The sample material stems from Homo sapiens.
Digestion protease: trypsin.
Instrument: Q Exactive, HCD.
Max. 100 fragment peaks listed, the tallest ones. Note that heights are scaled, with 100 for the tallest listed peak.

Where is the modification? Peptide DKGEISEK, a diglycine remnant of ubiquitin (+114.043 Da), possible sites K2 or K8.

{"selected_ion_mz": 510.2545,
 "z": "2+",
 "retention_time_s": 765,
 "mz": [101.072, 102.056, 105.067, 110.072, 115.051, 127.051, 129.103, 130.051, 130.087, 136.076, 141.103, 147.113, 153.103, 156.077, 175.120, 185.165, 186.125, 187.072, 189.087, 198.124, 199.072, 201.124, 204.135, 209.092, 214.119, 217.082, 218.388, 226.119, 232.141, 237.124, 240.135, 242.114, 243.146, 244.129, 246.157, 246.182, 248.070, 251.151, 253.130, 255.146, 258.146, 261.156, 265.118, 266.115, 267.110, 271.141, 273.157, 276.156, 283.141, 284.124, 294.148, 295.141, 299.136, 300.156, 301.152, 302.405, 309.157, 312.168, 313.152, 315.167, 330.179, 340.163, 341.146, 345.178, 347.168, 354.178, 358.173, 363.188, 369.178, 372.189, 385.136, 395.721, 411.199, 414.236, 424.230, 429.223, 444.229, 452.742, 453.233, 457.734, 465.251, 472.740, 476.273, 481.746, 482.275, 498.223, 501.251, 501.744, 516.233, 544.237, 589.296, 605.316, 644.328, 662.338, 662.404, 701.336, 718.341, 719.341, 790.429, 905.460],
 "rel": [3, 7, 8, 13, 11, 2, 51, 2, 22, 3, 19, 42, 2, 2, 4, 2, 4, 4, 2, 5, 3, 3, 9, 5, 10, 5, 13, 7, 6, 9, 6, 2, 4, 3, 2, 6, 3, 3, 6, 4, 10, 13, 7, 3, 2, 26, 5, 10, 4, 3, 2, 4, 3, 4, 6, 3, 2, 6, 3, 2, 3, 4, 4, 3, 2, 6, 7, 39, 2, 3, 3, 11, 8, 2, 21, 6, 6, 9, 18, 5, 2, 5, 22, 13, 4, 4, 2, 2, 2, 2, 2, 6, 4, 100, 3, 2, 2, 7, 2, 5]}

Evidence: y1 at 147.113, y3 at 363.188 and y6 at 662.338. Fits K2. Does not fit K8. It is on K2, making the peptide DK[GG]GEISEK.

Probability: 99%
Peak annotations: 147.11 is y1; 276.16 is y2; 363.19 is y3; 476.27 is y4; 605.32 is y5; 662.34 is y6; 452.74 is y7^2; 358.17 is b2; 544.24 is b4; 129.10 is y1-H2O; 130.09 is y1-NH3; 258.15 is y2-H2O; 345.18 is y3-H2O; 644.33 is y6-H2O; 444.23 is y7-NH3^2; 340.16 is b2-H2O; 341.15 is b2-NH3; 330.18 is a2; 501.25 is precursor-H2O^2; 501.74 is precursor-NH3^2; 300.16 is int(GEI); 102.06 is imm(E)